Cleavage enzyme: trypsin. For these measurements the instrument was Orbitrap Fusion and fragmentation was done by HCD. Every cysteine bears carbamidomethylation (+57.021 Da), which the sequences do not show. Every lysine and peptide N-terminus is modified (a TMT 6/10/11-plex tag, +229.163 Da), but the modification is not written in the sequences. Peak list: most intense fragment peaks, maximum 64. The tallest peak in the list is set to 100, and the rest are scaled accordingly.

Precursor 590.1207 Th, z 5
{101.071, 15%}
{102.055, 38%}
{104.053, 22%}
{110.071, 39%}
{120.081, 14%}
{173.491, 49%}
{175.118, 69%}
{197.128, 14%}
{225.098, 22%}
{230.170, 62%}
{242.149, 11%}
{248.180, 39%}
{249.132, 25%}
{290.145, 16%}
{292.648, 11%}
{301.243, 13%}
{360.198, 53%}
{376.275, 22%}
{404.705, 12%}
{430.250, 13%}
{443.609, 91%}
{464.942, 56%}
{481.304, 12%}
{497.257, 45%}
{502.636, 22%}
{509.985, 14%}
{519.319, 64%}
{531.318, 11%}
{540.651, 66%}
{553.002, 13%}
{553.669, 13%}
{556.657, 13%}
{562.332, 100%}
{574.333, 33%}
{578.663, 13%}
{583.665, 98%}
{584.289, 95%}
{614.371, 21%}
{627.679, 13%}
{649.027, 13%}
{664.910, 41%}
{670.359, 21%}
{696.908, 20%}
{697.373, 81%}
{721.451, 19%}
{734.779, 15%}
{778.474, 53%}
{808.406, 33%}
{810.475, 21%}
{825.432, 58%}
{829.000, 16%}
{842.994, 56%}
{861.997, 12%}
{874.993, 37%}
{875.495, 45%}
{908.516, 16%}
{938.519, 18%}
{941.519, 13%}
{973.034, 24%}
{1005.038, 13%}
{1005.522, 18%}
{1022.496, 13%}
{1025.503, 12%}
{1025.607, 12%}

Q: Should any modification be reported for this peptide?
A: Yes, it has oxidation on M3.

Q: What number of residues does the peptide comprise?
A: A total of 19 residues.

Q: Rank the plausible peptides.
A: KKM(ox)EGDLNEMEIQLSHANR
Chance of being right: 99%
Not ruled out: none close

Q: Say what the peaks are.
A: 175.12 y1, 360.20 y3, 497.26 y4, 249.13 y4(2+), 584.29 y5, 292.65 y5(2+), 697.37 y6, 825.43 y7, 938.52 y8, 696.91 b6(2+), 464.94 b6(3+), 502.64 b7(3+), 810.48 b8(2+), 540.65 b8(3+), 874.99 b9(2+), 583.67 b9(3+), 1005.04 b11(2+), 670.36 b11(3+), 808.41 y7-NH3, 404.71 y7-NH3(2+), 225.10 int. SH, 242.15 int. IQ, 101.07 Imm-Q, 102.06 Imm-E, 104.05 Imm-M, 110.07 Imm-H, 230.17 cleaved tag, 875.50 b9(2+) 13C

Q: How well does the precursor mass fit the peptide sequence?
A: Expected m/z 590.1207; deviation 0.0 ppm.